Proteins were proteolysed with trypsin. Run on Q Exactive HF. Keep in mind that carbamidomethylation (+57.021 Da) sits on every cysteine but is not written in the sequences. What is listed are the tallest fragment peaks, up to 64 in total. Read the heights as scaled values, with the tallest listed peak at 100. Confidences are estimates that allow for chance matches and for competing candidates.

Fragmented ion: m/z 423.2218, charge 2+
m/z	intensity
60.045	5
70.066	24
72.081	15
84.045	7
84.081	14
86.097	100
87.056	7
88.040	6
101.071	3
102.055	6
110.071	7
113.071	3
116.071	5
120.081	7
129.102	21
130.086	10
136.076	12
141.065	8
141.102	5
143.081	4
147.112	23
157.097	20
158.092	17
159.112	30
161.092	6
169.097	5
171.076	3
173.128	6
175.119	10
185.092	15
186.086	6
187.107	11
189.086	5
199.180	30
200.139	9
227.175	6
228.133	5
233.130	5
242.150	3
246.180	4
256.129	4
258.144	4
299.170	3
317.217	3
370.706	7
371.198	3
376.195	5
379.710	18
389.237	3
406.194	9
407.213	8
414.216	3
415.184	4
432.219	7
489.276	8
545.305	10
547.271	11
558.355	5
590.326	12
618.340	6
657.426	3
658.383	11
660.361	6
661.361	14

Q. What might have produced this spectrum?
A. NALDDAVK (confidence 0.99)

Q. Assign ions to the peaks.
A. 72.081 -> imm. V | 84.081 -> imm. K-NH3 | 86.097 -> imm. L/I | 87.056 -> a(1) | 88.040 -> imm. D | 129.102 -> y(1)-H2O | 130.086 -> y(1)-NH3 | 147.112 -> y(1) | 158.092 -> a(2) | 186.086 -> b(2) | 246.180 -> y(2) | 299.170 -> b(3) | 317.217 -> y(3) | 414.216 -> parent-H2O 2+ | 415.184 -> internal ALDD | 547.271 -> y(5)

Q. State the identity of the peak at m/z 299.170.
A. m/z 299.170 is assigned as b(3), that is, the first 3 residues (NAL), charge 1+.

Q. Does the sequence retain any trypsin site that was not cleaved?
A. Missed sites: 0.